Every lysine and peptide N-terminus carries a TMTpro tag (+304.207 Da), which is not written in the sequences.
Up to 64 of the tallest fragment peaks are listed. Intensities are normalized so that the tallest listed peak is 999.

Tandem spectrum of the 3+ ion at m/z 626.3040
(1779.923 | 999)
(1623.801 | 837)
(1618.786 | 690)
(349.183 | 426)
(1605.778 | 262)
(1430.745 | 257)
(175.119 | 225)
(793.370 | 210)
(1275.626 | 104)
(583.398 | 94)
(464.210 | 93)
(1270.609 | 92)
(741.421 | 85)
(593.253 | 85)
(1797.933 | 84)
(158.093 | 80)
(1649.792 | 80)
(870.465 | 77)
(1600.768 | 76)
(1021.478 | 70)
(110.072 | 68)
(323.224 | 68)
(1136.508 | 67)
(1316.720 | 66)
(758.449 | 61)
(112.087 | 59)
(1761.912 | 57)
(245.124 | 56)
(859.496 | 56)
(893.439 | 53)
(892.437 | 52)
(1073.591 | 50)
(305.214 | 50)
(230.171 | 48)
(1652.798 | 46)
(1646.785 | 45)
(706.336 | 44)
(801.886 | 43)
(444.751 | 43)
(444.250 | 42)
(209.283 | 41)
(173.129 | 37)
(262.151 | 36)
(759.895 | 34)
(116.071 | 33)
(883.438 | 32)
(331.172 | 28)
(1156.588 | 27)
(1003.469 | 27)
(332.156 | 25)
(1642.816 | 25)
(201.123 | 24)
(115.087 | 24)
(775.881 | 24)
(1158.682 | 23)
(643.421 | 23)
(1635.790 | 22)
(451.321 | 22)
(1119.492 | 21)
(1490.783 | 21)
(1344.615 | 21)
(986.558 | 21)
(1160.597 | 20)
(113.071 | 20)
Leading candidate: IS[Phospho]RDEVSLEDSSR
Match confidence: firm, 99%
Next best: -
Mods: phosphorylation on S2; Molecular formula: C67[13C]7H127N20[15N]2O32P; Explained intensity: 33%; Bond coverage: 10 of 12; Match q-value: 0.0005; Protein match: Stromal interaction molecule 2 (STIM2, Q9P246)
Annotated peaks:
| m/z | ion |
|---|---|
| 349.18 | y3 |
| 1430.75 | b10-H3PO4 |
| 175.12 | y1 |
| 793.37 | y7 |
| 464.21 | y4 |
| 593.25 | y5 |
| 158.09 | y1-NH3 |
| 1021.48 | y9 |
| 1136.51 | y10 |
| 758.45 | b4-H3PO4 |
| 112.09 | Imm-R-NH3 |
| 245.12 | y2-NH3 |
| 893.44 | y8 isotope |
| 892.44 | y8 |
| 1073.59 | b7-H3PO4 |
| 305.21 | whole tag |
| 706.34 | y6 |
| 444.75 | b5-H3PO4++ isotope |
| 444.25 | b5-H3PO4++ |
| 262.15 | y2 |
| 331.17 | y3-H2O |
| 1003.47 | y9-H2O |
| 332.16 | y3-NH3 |
| 643.42 | b3-H3PO4 |
| 986.56 | b6-H3PO4 |

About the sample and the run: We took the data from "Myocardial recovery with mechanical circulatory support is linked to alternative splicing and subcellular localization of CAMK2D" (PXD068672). The sample comes from Homo sapiens. Sample conditions: material: left ventricular myocardium. Digestion protease: trypsin. Measurements were performed with Q Exactive HF-X as the instrument. Charge deconvolution was applied to those fragments whose charge was readable.